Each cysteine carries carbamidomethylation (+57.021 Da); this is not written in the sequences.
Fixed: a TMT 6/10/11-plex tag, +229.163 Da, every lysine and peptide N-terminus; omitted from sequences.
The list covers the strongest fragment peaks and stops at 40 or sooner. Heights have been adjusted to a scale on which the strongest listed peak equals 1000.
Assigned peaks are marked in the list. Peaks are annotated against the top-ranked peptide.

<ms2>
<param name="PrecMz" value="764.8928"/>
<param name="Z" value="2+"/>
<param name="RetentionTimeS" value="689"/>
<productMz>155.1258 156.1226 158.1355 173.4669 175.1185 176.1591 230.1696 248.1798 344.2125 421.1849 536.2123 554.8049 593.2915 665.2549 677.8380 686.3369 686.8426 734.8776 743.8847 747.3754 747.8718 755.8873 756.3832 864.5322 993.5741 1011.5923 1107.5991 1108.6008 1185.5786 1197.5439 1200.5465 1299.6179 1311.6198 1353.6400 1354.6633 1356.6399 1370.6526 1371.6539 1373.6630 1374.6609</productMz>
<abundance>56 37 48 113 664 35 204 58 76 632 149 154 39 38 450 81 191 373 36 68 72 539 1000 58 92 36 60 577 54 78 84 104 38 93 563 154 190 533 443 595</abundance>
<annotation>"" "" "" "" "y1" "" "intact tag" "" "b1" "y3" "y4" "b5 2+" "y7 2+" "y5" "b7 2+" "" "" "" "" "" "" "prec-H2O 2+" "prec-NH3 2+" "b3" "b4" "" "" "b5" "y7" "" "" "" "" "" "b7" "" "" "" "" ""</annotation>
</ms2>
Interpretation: NYKEDMDR (0.99)
Calculated mass: 1527.7757 Da
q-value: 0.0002
Taxon: Chaetomium thermophilum
Neutral mass: 1527.771 Da

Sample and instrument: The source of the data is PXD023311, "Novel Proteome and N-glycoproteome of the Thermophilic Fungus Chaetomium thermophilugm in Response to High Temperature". The origin of the sample is Thermochaetoides thermophila. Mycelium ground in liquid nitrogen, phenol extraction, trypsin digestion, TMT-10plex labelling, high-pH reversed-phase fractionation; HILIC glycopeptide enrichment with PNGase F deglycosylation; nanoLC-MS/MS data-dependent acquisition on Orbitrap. The sample: strain: CGMCC 3.17990; material: mycelium; medium: CCM medium; time: 3 days growth; temperature: 30, 50 and 55 °C mixed in one TMT set; fraction: 9. Proteolytic enzyme: trypsin. MS2 spectra: HCD, acquired on Q Exactive Plus.